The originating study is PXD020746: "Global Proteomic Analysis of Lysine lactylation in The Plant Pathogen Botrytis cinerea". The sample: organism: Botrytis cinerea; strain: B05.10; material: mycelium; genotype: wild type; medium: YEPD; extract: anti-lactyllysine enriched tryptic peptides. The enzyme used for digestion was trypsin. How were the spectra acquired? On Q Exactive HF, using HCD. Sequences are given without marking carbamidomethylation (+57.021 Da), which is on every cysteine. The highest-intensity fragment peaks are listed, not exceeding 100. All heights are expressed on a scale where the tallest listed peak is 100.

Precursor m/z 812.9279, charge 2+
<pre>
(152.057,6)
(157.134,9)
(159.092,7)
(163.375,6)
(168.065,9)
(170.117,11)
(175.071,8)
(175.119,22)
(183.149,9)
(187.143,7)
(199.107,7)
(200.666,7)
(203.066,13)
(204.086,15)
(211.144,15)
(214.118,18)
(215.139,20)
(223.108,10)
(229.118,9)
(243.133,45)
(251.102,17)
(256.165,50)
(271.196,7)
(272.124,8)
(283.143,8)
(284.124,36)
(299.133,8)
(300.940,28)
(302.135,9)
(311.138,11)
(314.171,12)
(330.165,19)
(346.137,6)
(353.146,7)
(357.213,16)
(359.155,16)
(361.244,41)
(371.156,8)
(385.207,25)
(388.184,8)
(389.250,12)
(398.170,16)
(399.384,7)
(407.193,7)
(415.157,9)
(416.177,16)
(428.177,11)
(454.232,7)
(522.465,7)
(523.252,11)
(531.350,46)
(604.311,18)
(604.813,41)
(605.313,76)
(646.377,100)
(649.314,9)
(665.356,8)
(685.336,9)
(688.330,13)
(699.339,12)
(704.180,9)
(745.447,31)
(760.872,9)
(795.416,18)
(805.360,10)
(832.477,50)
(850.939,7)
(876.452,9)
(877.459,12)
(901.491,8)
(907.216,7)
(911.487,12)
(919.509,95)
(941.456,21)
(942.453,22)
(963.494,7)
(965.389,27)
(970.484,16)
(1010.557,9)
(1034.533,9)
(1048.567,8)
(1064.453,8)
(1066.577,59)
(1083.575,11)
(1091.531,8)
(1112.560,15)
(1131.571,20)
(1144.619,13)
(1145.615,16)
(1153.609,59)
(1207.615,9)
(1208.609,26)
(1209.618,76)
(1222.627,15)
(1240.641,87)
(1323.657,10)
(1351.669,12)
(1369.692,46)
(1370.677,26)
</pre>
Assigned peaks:
- y2, 361.244
- y4, 531.350
- y5, 646.377
- y6, 745.447
- y7, 832.477
- y8, 919.509
- y9, 1066.577
- y10, 1153.609
- y11, 1240.641
- y12, 1369.692
- b3, 256.165
- b4, 385.207
- y8-H2O, 901.491
- y9-H2O, 1048.567
- y11-H2O, 1222.627
- y12-H2O, 1351.669
- b5-H2O, 454.232
- b7-H2O, 688.330
- a4, 357.213
- VDG internal, 272.124
- SVD-H2O internal, 284.124
- SVD internal, 302.135
- AIE internal, 314.171
- IES internal, 330.165
- SVDG internal, 359.155
Proposed peptides:
1) AAIESSFSSVDGLK[hydroxyisobutyryl]K [moderate]
2) AAIESSFSSVDGLKK[hydroxyisobutyryl] [very weak]
The peaks do not settle the modification site.
Observed mass: 1623.841 Da